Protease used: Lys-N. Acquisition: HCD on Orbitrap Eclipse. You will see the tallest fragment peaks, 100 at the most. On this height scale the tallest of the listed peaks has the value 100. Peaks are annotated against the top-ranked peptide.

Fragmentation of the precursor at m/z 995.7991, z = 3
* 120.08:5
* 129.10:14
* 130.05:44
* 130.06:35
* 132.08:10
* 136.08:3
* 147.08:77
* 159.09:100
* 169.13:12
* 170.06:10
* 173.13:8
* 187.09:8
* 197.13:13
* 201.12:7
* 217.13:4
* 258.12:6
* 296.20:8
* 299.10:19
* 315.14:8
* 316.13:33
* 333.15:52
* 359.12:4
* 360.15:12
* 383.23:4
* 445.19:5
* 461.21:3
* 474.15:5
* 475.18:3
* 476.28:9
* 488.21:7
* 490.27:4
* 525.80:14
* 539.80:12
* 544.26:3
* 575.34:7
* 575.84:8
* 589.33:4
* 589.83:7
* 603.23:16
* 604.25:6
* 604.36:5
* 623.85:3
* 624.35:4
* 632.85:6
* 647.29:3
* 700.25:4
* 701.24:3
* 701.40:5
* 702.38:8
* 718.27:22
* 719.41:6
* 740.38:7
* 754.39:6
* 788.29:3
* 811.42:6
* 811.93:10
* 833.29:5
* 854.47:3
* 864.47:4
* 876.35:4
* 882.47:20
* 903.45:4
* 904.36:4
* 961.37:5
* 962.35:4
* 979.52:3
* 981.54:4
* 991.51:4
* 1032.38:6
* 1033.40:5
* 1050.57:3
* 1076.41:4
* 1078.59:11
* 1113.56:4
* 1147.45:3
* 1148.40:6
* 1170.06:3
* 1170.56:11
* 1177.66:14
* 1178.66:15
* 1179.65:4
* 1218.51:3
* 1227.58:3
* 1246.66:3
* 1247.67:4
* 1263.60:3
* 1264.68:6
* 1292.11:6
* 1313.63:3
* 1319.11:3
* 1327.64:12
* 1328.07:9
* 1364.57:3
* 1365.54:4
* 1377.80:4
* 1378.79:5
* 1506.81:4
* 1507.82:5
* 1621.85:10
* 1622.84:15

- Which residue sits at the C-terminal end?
  Glutamine, written Q.

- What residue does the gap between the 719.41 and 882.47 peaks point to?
  Spacing 163.06 -> tyrosine (Y), residue mass 163.06.

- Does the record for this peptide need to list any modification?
  The answer is no.

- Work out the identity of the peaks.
  120.08: imm(F)
130.05: y1-NH3
136.08: imm(Y)
147.08: y1
159.09: imm(W)
169.13: internal-PV-CO
173.13: internal-SI-CO
197.13: internal-PV
201.12: internal-SI
258.12: internal-AW
296.20: internal-PVV
315.14: y2-H2O
316.13: y2-NH3
333.15: y2
359.12: internal-DQD
360.15: internal-DPF
383.23: internal-PVVS
445.19: internal-SIED
461.21: y4
474.15: internal-DQDD
475.18: internal-DPFD
476.28: b4
488.21: internal-PFDQ
539.80: b9^2+
589.33: b10^2+
623.85: b11-H2O^2+
624.35: b11-H2O^2+ iso1
632.85: b11^2+
647.29: y5
701.40: b6-H2O
702.38: b6-NH3
718.27: internal-PFDQDD
719.41: b6
811.42: b14^2+
811.93: b14^2+ iso1
854.47: a7
864.47: b7-H2O
882.47: b7
979.52: b8
1078.59: b9
1170.06: b20^2+
1177.66: b10
1178.66: b10 iso1
1247.67: b11-NH3
1264.68: b11
1364.57: y11
1506.81: b13
1507.82: b13 iso1
1621.85: b14
1622.84: b14 iso1

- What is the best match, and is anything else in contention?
  KSFIKDYPVVSIEDPFDQDDWGAWQ - 99%

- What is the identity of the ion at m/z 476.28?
  m/z 476.28 is assigned as b4, that is, the first 4 residues (KSFI), charge 1+.

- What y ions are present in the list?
  y1, y2, y4, y5 and y11.

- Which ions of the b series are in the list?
  b4, b6, b7, b8, b9, b10, b11, b13, b14 and b20.